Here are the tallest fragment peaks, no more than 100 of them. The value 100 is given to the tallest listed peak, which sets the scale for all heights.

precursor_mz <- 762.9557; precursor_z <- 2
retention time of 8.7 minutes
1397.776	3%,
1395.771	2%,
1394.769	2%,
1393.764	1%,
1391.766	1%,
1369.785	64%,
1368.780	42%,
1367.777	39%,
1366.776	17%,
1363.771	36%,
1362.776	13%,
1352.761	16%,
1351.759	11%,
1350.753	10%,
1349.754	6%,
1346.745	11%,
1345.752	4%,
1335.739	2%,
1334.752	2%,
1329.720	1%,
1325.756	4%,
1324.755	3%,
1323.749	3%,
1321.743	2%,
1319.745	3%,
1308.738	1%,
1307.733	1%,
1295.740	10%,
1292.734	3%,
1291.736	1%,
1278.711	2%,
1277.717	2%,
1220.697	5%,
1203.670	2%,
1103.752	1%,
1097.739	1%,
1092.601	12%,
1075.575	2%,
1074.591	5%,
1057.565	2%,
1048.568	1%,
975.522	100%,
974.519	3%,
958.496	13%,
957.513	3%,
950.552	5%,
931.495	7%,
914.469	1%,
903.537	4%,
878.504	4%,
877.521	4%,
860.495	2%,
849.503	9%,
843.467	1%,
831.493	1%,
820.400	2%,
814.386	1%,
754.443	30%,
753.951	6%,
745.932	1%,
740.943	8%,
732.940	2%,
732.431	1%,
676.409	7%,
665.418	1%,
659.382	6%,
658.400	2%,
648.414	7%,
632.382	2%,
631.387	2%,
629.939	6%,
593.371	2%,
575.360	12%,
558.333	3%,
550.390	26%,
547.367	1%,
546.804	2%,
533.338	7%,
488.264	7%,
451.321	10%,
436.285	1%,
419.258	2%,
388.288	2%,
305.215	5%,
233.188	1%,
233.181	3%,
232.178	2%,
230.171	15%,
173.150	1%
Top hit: (tmtpro)-NRTPSDVK(tmtpro)
Estimated confidence: confident
Elemental formula: C53[13C]14H115N15[15N]4O20; Calculated mass: 1523.8917 Da; Precursor error: +3.4 ppm; Bond coverage: 6 of 7; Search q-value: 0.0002
Fragment ions:
- intact tag, 305.215
- b1, 419.258
- y1, 451.321
- b6++, 488.264
- a2, 547.367
- y2, 550.390
- b2-NH3, 558.333
- b2, 575.360
- a3, 648.414
- b3-H2O, 658.400
- b3-NH3, 659.382
- y3, 665.418
- b3, 676.409
- p-H2O++, 753.951
- p-NH3++, 754.443
- y5-H2O, 831.493
- b5-NH3, 843.467
- y5, 849.503
- b5, 860.495
- y6, 950.552
- b6-H2O, 957.513
- b6-NH3, 958.496
- b6, 975.522
- b7-NH3, 1057.565
- b7, 1074.591

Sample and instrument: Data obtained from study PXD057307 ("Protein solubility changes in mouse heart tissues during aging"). The origin of the sample is Mus musculus. Sample conditions: material: heart tissue; fraction: 31. Digestion was done with trypsin. MS instrument: Q Exactive HF | fragmentation: HCD.